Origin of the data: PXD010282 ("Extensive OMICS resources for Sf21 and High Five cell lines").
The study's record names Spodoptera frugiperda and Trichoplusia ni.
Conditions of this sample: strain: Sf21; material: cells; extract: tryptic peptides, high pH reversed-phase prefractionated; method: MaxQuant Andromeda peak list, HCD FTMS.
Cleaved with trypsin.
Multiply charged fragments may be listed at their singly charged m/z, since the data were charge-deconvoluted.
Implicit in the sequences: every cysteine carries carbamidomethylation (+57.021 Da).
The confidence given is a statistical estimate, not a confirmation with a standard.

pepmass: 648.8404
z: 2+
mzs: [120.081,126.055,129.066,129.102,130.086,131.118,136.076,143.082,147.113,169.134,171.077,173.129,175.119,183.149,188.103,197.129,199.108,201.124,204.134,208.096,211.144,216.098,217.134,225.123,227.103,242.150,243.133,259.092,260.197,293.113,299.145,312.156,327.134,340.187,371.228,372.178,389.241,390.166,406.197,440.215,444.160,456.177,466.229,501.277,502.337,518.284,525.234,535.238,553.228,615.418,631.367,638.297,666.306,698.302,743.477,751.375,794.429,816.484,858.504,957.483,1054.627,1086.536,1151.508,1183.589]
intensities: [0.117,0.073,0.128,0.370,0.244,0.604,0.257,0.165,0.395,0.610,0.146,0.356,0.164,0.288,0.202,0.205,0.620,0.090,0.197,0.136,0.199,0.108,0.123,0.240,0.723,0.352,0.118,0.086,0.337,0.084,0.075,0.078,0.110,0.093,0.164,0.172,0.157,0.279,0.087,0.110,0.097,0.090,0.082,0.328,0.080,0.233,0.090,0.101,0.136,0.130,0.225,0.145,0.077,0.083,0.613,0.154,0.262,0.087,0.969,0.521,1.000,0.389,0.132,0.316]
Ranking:
1. LPEYYIEELK, 99%
Modifications: none
Mass error: +1.0 ppm
Share of listed intensity explained: 32%
Bond coverage: 9 of 9
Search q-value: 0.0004
Neutral mass: 1295.666 Da
Residues whose order the peaks leave open: none
Assigned peaks: 129.102 is y(1)-H2O | 130.086 is y(1)-NH3 | 136.076 is immonium Y | 147.113 is y(1) | 183.149 is a(2) | 211.144 is b(2) | 260.197 is y(2) | 340.187 is b(3) | 371.228 is y(3)-H2O | 372.178 is int. IEE | 389.241 is y(3) | 390.166 is int. PEY | 406.197 is int. YIE | 440.215 is int. YYI | 456.177 is int. EYY | 518.284 is y(4) | 535.238 is int. YIEE | 553.228 is int. PEYY | 631.367 is y(5) | 794.429 is y(6) | 1086.536 is y(8) | 1183.589 is y(9)